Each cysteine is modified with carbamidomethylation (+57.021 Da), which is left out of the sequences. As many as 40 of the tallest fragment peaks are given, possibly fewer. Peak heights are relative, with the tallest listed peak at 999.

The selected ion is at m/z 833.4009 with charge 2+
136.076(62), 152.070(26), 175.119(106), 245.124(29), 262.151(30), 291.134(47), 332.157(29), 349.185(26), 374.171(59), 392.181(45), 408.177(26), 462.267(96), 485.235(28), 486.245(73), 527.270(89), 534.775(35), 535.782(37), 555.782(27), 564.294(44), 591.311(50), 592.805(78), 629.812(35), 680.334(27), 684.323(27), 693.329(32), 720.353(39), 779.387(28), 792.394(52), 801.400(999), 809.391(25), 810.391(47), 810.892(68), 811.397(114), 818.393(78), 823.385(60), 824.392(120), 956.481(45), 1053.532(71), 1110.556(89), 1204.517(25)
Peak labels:
- 175.12: y_1+
- 262.15: y_2+
- 349.19: y_3+
- 462.27: y_4+
- 591.31: y_5+
- 720.35: y_6+
- 535.78: y_9++
- 564.29: y_10++
- 291.13: b_2+
- 392.18: b_3+
- 245.12: y_2-NH3+
- 332.16: y_3-NH3+
- 956.48: y_8-NH3+
- 1053.53: y_9-NH3+
- 527.27: y_9-NH3++
- 1110.56: y_10-NH3+
- 555.78: y_10-NH3++
- 374.17: b_3-H2O+
- 801.40: precursor-CH4SO++
- 824.39: precursor-H2O++
- 136.08: Imm-Y
Proposed sequence: (fo)-VYTM(ox)GPPREELSSR, probability 90%
Modified residues: formylation on the N-terminus and oxidation on M4
Molecular formula: C70H112N20O25S
Calculated mass: 1664.7828 Da
Precursor error: +2.7 ppm
Intensity explained: 71%
Bond coverage: 10 of 13
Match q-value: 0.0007
Neutral mass: 1664.787 Da
Stretches of unproven order: V1-Y2, P6-R8

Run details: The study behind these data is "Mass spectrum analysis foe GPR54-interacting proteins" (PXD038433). The sample analysed here came from Mus musculus. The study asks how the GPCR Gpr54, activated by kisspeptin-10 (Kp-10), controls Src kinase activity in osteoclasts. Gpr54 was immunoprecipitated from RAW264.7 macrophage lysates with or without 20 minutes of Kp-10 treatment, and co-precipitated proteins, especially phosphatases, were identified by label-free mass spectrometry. Sample conditions: strain: RAW264.7; material: macrophage cell line whole-cell lysate; time: 20 minutes; extract: anti-Gpr54 immunoprecipitation, on-bead tryptic digest. enzyme=trypsin. Spectra were recorded on Q Exactive using HCD fragmentation.